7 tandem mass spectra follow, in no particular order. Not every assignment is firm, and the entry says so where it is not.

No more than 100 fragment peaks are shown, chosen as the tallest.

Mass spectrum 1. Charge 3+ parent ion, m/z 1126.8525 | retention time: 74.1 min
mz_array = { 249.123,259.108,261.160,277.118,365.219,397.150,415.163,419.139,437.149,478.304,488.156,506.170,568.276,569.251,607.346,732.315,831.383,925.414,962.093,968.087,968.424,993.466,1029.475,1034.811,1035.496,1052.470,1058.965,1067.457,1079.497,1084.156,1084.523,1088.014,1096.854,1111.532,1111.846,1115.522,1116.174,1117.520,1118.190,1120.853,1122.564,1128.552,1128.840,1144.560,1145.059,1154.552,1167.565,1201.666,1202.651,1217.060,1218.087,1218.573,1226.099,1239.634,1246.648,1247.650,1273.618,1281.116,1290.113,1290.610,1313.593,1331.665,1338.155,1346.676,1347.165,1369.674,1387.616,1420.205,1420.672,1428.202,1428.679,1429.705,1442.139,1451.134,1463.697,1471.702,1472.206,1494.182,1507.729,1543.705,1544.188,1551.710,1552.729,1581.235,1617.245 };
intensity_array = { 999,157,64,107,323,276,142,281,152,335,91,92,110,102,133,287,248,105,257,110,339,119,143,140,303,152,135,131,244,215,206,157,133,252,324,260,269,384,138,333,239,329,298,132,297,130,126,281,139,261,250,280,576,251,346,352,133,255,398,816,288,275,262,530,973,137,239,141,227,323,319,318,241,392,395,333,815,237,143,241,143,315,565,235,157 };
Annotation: a(2)+ = 249.123, y(21)++ isotope = 1290.610, y(24)++ isotope = 1472.206, y(20)++ = 1226.099, y(22)++ = 1346.676, y(21)++ = 1290.113, b(23)++ = 1451.134, y(11)+ isotope = 1247.650, y(11)+ = 1246.648, y(4)+ = 478.304, p-H2O+++ = 1120.853, y(24)++ = 1471.702, y(3)+ = 365.219, y(23)++ = 1428.202, y(25)++ = 1551.710, y(19)++ isotope = 1145.059, b(3)-H2O+ = 419.139, y(22)-NH3++ = 1338.155, y(21)-H2O++ = 1281.116, y(18)-NH3++ = 1079.497, b(23)-H2O++ = 1442.139, b(2)-H2O+ = 259.108, y(18)++ = 1088.014, b(3)+ = 437.149, y(25)+++ = 1034.811, y(5)+ = 607.346, y(19)++ = 1144.560, int YLQY = 568.276, b(2)+ = 277.118, b(4)-H2O+ = 506.170
Best match: EFC(+57.02)SYLQYLEYLSQNRPPPNAYELFAK plus a calcium ion in place of two protons (+37.947 Da), site not determined
Confidence: good

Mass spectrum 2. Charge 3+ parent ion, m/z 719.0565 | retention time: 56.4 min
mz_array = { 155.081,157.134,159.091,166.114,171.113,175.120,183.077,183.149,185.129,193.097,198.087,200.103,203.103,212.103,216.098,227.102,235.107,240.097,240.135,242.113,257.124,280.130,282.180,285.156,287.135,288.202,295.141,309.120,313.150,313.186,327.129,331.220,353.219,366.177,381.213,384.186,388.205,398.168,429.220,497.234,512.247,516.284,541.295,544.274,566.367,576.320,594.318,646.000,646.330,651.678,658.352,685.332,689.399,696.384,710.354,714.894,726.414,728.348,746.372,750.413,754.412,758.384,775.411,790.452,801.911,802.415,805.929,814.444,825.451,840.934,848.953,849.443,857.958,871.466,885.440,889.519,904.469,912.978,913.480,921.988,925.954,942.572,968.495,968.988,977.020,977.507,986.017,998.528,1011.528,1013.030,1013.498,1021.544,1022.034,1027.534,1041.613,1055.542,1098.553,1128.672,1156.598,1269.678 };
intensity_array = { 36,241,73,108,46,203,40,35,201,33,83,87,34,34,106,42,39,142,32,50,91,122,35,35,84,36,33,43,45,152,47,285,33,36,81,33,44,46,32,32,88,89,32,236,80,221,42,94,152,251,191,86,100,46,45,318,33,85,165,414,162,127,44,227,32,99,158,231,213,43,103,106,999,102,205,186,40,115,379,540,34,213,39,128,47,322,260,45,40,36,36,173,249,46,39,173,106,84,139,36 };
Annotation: y(14)++ = 857.958, y(15)++ = 921.988, y(12)++ = 750.413, y(15)-NH3++ = 913.480, y(16)-NH3++ = 977.507, y(11)++ = 714.894, y(2)+ = 331.220, y(16)++ = 986.017, a(2)+ = 157.134, y(13)++ = 814.444, y(1)+ = 175.120, b(2)+ = 185.129, y(10)++ = 658.352, y(17)++ = 1021.544, y(13)-NH3++ = 805.929, b(3)+ = 313.186, y(6)-NH3+ = 758.384, y(15)-H2O++ = 912.978, y(2)++ = 166.114, y(14)-NH3++ = 849.443, int QS = 216.098, y(14)-H2O++ = 848.953, y(7)-NH3+ = 871.466, int QQ = 257.124, int AQ = 200.103, int SQA = 287.135, int QS-H2O = 198.087, y(16)-H2O++ = 977.020, b(7)-NH3+ = 710.354, y(6)++ = 388.205, y(6)+ = 775.411, y(9)++ = 594.318, y(17)-NH3++ = 1013.030, int LQE(+57.02)L = 541.295, y(3)-NH3+ = 429.220
Best match: LAQQSQALQE(+57.02)LISELDRR
Confidence: fair

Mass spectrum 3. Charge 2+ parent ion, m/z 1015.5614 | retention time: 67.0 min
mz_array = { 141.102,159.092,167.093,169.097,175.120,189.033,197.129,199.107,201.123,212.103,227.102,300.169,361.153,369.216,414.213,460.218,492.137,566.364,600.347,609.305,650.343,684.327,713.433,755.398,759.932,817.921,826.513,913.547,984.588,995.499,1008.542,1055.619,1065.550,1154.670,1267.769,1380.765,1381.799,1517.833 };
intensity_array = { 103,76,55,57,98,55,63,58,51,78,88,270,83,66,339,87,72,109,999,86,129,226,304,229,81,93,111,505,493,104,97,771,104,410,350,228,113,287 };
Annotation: b(3)+ = 414.213, y(13)+ = 1517.833, b(2)+ = 300.169, y(6)+ = 755.398, y(12)+ = 1380.765, b(5)+ = 650.343, imm W = 159.092
Best match: IWNVHSVLNVLH(+57.02)SLVDK
Confidence: speculative
Alternatives: IWNVHSVLNVLHSLVD(+57.02)K - speculative
These differ only in where the modification sits.

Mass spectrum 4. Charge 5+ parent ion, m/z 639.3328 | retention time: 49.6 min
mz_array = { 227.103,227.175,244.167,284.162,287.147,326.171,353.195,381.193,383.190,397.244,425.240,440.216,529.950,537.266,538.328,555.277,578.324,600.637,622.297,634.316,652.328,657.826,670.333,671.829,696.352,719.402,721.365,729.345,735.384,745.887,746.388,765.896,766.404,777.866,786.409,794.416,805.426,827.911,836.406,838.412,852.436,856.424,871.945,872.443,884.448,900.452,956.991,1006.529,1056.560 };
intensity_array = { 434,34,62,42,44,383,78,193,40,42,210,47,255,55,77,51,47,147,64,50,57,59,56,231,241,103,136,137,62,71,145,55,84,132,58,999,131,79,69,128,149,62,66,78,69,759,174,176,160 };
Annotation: none
Best match: unassigned

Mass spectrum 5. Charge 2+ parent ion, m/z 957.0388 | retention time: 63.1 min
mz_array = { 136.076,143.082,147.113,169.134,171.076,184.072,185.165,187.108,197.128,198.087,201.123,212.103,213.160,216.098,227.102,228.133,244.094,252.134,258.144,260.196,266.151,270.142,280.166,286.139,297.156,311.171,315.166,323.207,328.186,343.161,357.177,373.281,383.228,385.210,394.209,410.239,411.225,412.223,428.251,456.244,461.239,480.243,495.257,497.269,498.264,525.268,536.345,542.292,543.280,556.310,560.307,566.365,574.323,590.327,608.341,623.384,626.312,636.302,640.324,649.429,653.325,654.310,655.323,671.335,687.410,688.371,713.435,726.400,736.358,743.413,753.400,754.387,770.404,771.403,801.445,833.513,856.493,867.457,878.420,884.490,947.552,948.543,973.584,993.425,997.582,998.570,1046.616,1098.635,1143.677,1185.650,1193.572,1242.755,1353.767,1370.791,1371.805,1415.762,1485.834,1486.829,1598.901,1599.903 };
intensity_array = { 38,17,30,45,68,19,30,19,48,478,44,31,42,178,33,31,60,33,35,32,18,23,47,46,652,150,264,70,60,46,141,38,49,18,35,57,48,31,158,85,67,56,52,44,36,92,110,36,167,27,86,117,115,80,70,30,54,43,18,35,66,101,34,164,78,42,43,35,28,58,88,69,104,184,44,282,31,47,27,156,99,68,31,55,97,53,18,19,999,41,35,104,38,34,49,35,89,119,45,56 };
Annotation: y(10)+ = 1143.677, b(3)-H2O+ = 297.156, b(2)-H2O+ = 198.087, y(7)+ = 833.513, b(3)+ = 315.166, b(2)+ = 216.098, b(5)+ = 543.280, b(6)+ = 671.335, b(4)+ = 428.251, int PVN = 311.171, int LDQ = 357.177, y(13)+ isotope = 1486.829, int PSLYL = 574.323, y(4)+ = 536.345, b(7)+ = 770.404, y(11)+ = 1242.755, b(6)-NH3+ = 654.310, y(8)+ = 947.552, b(5)-H2O+ = 525.268, y(13)+ = 1485.834, int VLDQ = 456.244, int PSLYLI = 687.410, int PVNPSL = 608.341, int PSLY = 461.239, b(6)-H2O+ = 653.325, int VLD = 328.186, int DQ = 244.094, y(13)++ = 743.413, b(4)-H2O+ = 410.239, y(14)+ isotope = 1599.903, int PVNPS = 495.257, y(12)+ isotope = 1371.805, int VP = 197.128, b(8)+ = 867.457, int DQV = 343.161, int VP-CO = 169.134, y(14)+ = 1598.901, int TV = 201.123, int VL = 213.160, imm Y = 136.076, y(12)-NH3+ = 1353.767, y(3)+ = 373.281, y(5)+ = 649.429, y(12)+ = 1370.791, y(2)+ = 260.196, int NP = 212.103, int QV = 228.133, int VL-CO = 185.165, y(1)+ = 147.113, y(9)+ = 1046.616
Best match: (+57.02)-GTVLDQVPVNPSLYLIK
Confidence: fair

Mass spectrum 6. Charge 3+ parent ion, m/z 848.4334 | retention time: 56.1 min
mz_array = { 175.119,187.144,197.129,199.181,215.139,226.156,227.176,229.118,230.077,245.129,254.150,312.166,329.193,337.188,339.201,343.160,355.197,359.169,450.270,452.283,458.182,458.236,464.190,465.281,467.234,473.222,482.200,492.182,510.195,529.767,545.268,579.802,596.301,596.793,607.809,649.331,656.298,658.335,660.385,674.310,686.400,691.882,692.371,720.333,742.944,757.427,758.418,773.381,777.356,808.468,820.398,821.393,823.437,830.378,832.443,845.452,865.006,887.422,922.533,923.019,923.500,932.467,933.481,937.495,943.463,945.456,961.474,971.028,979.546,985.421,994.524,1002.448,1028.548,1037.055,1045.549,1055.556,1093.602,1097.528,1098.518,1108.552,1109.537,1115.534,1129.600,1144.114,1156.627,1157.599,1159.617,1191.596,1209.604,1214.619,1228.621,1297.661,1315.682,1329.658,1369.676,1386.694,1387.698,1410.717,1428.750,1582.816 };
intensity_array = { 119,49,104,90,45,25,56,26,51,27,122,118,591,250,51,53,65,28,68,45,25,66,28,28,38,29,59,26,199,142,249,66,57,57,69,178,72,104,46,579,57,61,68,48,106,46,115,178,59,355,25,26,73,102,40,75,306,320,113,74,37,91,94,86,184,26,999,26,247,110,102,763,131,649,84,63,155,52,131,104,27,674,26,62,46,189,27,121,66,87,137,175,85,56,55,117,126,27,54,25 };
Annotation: b(10)+ = 961.474, y(9)+ = 1002.448, y(10)+ = 1115.534, y(3)+ = 329.193, y(6)+ = 674.310, y(8)+ = 887.422, y(5)+ = 545.268, b(5)+ = 510.195, b(12)+ = 1157.599, b(10)-H2O+ = 943.463, y(7)+ = 773.381, b(14)-H2O++ = 649.331, b(14)-H2O+ = 1297.661, b(11)++ = 529.767, y(11)+ = 1228.621, y(10)-NH3+ = 1098.518, y(13)+ isotope = 1387.698, int PVG = 254.150, y(1)+ = 175.119, y(3)-NH3+ = 312.166, y(13)+ = 1386.694, y(9)-NH3+ = 985.421, b(14)++ = 658.335, int PV = 197.129, b(9)-H2O+ = 830.378, a(10)+ = 933.481, int LI-CO = 199.181, b(13)+ = 1214.619, y(6)-H2O+ = 656.298, b(13)++ = 607.809, y(4)+ = 458.236, int PVGT = 355.197, a(5)+ = 482.200, b(8)+ = 777.356, y(12)+ = 1329.658, int LI = 227.176, y(13)-NH3+ = 1369.676, b(15)+ = 1428.750, int IN(+0.98)N = 343.160, y(10)-H2O+ = 1097.528, int PLGA = 339.201, int N(+0.98)N = 230.077, int TL-CO = 187.144, b(7)+ = 720.333, int TL = 215.139, a(12)+ = 1129.600, int IN(+0.98) = 229.118, b(5)-H2O+ = 492.182, y(15)+ = 1582.816
Best match: EGDAHPLGALPVGTLIN(+0.98)NVESEPGR
Confidence: firm

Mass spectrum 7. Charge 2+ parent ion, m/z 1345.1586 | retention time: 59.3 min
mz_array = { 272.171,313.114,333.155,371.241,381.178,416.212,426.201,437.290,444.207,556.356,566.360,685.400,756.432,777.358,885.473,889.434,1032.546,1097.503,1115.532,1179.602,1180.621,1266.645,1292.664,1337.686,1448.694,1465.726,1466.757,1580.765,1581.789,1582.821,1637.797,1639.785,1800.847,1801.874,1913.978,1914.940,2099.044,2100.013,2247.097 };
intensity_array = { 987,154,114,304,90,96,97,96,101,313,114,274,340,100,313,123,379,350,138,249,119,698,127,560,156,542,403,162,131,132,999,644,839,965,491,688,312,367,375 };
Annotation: y(14)+ = 1637.797, y(2)+ = 272.171, y(15)+ = 1800.847, y(10)+ = 1266.645, y(11)+ = 1337.686, y(12)+ = 1465.726, y(8)+ = 1032.546, y(6)+ = 756.432, y(7)+ = 885.473, y(4)+ = 556.356, y(18)+ = 2099.044, y(3)+ = 371.241, y(5)+ = 685.400, y(9)+ = 1179.602, y(13)+ = 1580.765, y(12)-NH3+ = 1448.694, b(4)-H2O+ = 313.114, b(9)+ = 889.434, int FGQ = 333.155, b(5)+ = 444.207, b(5)-H2O+ = 426.201, a(5)+ = 416.212
Best match: GGESIFGQLYGDQASFFEAEK(+57.02)VPR
Confidence: good

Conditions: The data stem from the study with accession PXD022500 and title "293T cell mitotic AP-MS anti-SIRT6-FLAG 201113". Source organism: Homo sapiens. The study asks how SIRT6 and the anaphase-promoting complex (APC/C) regulate each other during mitosis. HEK293T cells stably expressing FLAG-tagged SIRT6 or an empty vector were arrested in mitosis with paclitaxel, and anti-FLAG immunoprecipitates were analysed by affinity purification mass spectrometry to find SIRT6 interaction partners. Conditions of this sample: strain: HEK293T; material: cells; treatment: paclitaxel (mitotic arrest); time: mitosis; medium: DMEM with 10% fetal bovine serum; extract: anti-FLAG immunoprecipitation, in-gel digest. Digestion was done with trypsin. Spectra were acquired by HCD fragmentation; the instrument was Q Exactive HF.